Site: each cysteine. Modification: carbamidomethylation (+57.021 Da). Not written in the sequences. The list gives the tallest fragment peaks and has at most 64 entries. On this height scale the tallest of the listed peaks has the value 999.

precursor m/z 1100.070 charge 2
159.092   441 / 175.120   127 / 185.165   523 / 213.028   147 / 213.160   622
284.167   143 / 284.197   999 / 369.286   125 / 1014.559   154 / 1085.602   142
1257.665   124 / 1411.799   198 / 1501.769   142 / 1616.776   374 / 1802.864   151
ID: IVALWDEDATALNDRVLDLG (strong)
Mods: none
Elemental formula: C97H155N25O33
Theoretical neutral mass: 2198.1219 Da
Matched intensity: 83%
Bond coverage: 8 of 19
Fragment annotation: Imm-W = 159.09, a2 = 185.17, b2 = 213.16, b3 = 284.20, y9 = 1014.56, y10 = 1085.60, y12 = 1257.67, y14 = 1501.77, y15 = 1616.78, y16 = 1802.86

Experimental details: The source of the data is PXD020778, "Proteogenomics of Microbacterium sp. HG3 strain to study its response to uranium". The sample is from Microbacterium sp. Sample conditions: strain: HG3. Digestion protease: trypsin. Measured on Q Exactive HF.